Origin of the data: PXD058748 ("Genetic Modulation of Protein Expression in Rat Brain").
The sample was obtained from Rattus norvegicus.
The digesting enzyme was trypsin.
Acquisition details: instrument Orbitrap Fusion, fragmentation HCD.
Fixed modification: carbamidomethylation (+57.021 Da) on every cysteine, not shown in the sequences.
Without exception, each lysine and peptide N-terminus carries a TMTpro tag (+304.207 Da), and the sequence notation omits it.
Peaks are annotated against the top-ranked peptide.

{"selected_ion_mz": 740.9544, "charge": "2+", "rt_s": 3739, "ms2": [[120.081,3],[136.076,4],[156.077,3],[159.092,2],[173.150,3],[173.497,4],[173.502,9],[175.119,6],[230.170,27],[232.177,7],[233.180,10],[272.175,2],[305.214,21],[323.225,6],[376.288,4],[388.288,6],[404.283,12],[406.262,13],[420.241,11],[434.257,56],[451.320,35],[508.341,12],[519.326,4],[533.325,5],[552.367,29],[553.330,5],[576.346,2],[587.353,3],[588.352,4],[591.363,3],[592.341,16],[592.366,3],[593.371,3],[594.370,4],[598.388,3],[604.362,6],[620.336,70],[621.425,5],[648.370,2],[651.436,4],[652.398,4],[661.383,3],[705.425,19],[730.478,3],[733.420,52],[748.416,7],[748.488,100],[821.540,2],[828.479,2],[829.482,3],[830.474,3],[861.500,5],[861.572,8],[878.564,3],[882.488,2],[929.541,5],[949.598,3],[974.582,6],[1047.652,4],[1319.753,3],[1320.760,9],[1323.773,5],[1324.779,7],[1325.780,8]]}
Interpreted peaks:
- 159.092: imm. W
- 305.214: tag ion
- 406.262: a1
- 434.257: b1
- 451.320: y1
- 552.367: y2
- 592.341: a2
- 620.336: b2
- 651.436: y3
- 705.425: a3
- 730.478: y4-18
- 733.420: b3
- 748.488: y4
- 830.474: b4
- 861.572: y5
- 929.541: b5
- 1047.652: y6
Proposed sequence: EWIPVTK
Posterior probability: 99%
Other contenders: -
PTMs: only the fixed ones
Monoisotopic mass: 1479.8946 Da
Explained intensity: 63%
Cleavages seen: 6 of 6
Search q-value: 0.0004
Order not shown by the fragments: none